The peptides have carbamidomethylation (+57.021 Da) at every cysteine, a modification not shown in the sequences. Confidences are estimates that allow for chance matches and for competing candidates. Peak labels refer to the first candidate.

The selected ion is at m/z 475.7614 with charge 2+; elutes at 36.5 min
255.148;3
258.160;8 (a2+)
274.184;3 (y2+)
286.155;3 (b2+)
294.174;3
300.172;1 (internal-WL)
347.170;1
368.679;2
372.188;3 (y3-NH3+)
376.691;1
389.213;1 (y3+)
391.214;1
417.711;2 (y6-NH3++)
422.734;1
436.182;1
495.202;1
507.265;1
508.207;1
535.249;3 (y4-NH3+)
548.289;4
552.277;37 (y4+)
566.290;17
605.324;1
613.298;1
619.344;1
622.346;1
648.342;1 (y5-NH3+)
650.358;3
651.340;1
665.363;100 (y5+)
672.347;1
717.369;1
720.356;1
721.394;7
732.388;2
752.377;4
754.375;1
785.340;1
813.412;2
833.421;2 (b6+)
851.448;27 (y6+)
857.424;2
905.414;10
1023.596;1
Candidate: VWLYDRV (99%)
Modifications: none | Intensity explained: 70% | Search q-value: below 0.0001 | Protein match: histidine kinase (SAMN05444388_104230, A0A1M5MNF0) | Species: Flavobacterium johnsoniae | Residues whose order the peaks leave open: none

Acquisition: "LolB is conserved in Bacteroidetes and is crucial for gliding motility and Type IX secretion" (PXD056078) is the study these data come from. The sample derives from Flavobacterium johnsoniae. The digestion used trypsin. Acquisition instrument: timsTOF Pro.